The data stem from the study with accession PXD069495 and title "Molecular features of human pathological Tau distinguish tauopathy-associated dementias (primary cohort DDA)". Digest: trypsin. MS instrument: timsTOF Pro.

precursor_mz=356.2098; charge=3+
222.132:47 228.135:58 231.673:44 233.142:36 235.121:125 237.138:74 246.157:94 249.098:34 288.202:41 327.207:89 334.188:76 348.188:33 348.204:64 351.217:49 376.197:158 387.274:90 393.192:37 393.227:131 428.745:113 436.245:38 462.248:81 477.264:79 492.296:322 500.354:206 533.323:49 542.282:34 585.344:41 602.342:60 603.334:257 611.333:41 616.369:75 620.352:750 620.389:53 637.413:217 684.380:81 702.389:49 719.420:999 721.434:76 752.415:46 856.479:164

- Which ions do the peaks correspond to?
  {"246.157": "y2", "393.227": "y3", "492.296": "y4", "620.352": "y5", "719.420": "y6", "856.479": "y7", "428.745": "y7 2+", "477.264": "y8 2+", "348.204": "b3", "376.197": "y3-NH3", "603.334": "y5-NH3", "702.389": "y6-NH3", "228.135": "VQ internal", "235.121": "PH internal", "334.188": "PHV internal", "462.248": "PHVQ internal"}

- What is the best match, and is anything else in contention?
  IPHVQVFAR
Est. probability: 0.99

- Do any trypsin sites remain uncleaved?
  It has none.

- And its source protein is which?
  Endoplasmic reticulum transmembrane helix translocase (ATP13A1, Q9HD20), residues 831 to 839.

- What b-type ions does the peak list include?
  b3.